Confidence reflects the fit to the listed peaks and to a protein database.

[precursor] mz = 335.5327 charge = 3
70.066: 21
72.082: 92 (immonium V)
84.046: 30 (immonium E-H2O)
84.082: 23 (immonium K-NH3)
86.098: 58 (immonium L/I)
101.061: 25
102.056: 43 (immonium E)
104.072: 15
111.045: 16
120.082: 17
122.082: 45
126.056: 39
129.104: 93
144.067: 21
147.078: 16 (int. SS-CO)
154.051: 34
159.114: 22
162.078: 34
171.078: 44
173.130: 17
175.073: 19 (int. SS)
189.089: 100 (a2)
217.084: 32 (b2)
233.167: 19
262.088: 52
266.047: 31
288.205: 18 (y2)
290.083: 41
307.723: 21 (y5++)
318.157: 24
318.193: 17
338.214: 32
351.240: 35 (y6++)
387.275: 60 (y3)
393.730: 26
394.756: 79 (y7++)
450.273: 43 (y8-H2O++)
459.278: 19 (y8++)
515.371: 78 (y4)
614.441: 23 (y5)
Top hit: SESSVKVRL
Match confidence: 99%
Close rivals: nothing close
Formula: C42H77N13O15; Matched intensity: 54%; Cleavages seen: 7 of 8; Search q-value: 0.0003; Protein match: Armadillo repeat-containing protein 8 (ARMC8, Q8IUR7); Residues the ladder does not order: R8-L9

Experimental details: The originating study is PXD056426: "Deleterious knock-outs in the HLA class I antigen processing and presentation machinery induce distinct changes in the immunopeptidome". The sample was obtained from Homo sapiens. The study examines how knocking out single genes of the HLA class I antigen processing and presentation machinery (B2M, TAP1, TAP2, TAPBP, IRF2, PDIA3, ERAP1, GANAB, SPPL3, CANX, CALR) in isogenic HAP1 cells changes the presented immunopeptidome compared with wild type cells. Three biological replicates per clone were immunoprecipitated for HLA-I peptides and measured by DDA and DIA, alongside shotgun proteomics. Conditions of this sample: strain: HAP1; material: cultured cells; extract: HLA class I immunopeptides (W6/32 immunoprecipitation). A protease was not used on the sample before the peptides were measured. The instrument was Q Exactive HF, and the fragmentation method was HCD.